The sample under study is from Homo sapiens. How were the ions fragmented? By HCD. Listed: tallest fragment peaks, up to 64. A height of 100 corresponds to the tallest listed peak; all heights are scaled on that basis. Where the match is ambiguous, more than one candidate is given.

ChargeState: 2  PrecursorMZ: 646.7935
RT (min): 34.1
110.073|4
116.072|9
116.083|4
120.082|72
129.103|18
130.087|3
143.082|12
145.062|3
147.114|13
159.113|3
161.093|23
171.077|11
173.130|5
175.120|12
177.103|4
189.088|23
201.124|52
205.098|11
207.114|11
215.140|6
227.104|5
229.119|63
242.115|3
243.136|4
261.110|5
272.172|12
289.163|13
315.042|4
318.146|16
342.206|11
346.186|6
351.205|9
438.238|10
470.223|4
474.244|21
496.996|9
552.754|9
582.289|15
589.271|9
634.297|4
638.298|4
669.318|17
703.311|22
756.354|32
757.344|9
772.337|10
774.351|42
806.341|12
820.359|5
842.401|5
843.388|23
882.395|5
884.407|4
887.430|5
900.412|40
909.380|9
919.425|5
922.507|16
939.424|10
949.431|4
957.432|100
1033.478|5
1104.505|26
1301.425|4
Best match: TSFGGSSSGSSGFK - near certain, 99%
Elemental formula: C54H81N15O22 | Monoisotopic mass: 1291.5681 Da | Mass error: +3.4 ppm | Explained intensity: 52% | Cleavages seen: 10 of 13 | Protein match: DnaJ homolog subfamily B member 8 (DNAJB8, Q8NHS0) | Position in protein: 167-180 | Taxon: Homo sapiens | Observed mass: 1291.572 Da | Residues whose order the peaks leave open: T1-S2, G9-S10, G12-F13
Fragment annotation:
imm. F	120.082
y1-H2O	129.103
y1-NH3	130.087
internal-GS	145.062
y1	147.114
a2	161.093
b2-H2O	171.077
internal-FG-CO	177.103
b2	189.088
internal-FG	205.098
b3-H2O	318.146
y3	351.205
y4	438.238
y12++	552.754
y6	582.289
y7	669.318
y8	756.354
y9	843.388
y10-H2O	882.395
y10	900.412
y11-H2O	939.424
y11	957.432
y12	1104.505